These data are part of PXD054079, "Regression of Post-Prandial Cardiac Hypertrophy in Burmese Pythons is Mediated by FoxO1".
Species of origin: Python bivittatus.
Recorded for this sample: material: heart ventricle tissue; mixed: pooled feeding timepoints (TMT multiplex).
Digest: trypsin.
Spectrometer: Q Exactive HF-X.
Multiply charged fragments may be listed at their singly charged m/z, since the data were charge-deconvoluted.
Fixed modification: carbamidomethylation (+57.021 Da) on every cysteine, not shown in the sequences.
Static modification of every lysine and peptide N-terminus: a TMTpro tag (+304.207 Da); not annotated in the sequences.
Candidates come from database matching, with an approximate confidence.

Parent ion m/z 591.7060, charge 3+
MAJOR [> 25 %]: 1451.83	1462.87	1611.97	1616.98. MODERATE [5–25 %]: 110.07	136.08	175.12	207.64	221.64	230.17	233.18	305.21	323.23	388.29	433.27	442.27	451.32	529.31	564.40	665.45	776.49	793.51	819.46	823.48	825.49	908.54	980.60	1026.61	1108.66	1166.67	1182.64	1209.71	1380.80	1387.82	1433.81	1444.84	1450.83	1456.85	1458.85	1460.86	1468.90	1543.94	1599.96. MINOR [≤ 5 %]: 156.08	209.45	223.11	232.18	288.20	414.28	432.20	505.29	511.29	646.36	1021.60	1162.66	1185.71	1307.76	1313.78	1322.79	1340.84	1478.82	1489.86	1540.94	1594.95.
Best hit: QKDQTLK
Match confidence: 99%
Formula: C60[13C]21H140N14[15N]6O22; Calculated mass: 1772.0978 Da; Mass error: -0.9 ppm; Cleavages seen: 6 of 6; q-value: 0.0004; From protein: Tropomodulin-3 (LOC103054470, A0A9F5N1J2); Location: 52-58; Observed mass: 1772.096 Da
Fragment annotation: 451.32 is y1; 980.60 is b3; 305.21 is tag ion; 793.51 is y4; 433.27 is b1; 564.40 is y2; 1209.71 is b5; 665.45 is y3; 1108.66 is b4; 908.54 is y5; 776.49 is y4-NH3; 1340.84 is y6; 1322.79 is b6